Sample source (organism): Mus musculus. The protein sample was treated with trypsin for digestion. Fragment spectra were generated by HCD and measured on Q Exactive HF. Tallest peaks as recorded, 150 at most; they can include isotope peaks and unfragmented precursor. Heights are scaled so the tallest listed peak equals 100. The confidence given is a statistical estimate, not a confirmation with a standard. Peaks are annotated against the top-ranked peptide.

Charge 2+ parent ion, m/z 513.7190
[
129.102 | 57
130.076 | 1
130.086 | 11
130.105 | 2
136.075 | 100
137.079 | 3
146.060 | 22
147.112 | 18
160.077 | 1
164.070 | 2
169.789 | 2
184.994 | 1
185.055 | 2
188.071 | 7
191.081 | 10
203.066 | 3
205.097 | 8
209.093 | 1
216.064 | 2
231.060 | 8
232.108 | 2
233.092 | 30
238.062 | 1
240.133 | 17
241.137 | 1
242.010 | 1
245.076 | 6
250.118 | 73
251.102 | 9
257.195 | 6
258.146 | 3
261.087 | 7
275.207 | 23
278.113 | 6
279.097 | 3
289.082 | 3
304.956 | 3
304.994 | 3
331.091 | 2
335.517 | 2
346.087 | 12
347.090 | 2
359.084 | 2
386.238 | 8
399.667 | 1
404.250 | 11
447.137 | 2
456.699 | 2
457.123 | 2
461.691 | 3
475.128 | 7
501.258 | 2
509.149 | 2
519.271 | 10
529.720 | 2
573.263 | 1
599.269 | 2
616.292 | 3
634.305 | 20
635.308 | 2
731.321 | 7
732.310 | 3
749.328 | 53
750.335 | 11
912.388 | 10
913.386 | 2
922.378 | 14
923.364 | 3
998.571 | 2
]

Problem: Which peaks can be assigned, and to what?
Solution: [(147.11, "y1 +K"), (275.21, "y2 +K"), (404.25, "y3 +E"), (519.27, "y4 +D"), (634.31, "y5 +D"), (749.33, "y6 +D"), (912.39, "y7 +Y"), (456.70, "y7^2"), (278.11, "b2 +NY"), (129.10, "y1-H2O"), (130.09, "y1-NH3"), (257.20, "y2-H2O"), (386.24, "y3-H2O"), (616.29, "y5-H2O"), (731.32, "y6-H2O"), (732.31, "y6-NH3"), (261.09, "b2-NH3"), (250.12, "a2"), (203.07, "int(DD-CO)"), (231.06, "int(DD)"), (240.13, "int(EK-H2O)"), (245.08, "int(DE)"), (251.10, "int(YD-CO)"), (258.15, "int(EK)"), (279.10, "int(YD)"), (346.09, "int(DDD)"), (475.13, "int(DDDE)"), (509.15, "int(YDDD)"), (136.08, "imm Y"), (130.11, "y1-H2O isotope"), (137.08, "imm Y isotope"), (241.14, "int(EK-H2O) isotope"), (347.09, "int(DDD) isotope"), (635.31, "y5 isotope"), (750.34, "y6 isotope"), (913.39, "y7 isotope")]

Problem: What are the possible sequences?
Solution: NYDDDEKK 99%

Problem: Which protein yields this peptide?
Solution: DNA topoisomerase 2-alpha (Top2a, Q01320), residues 149 to 156 (other genes whose proteins hold it: 1).

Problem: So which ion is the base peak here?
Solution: The signal at m/z 136.075 corresponds to imm Y, namely the immonium ion of tyrosine.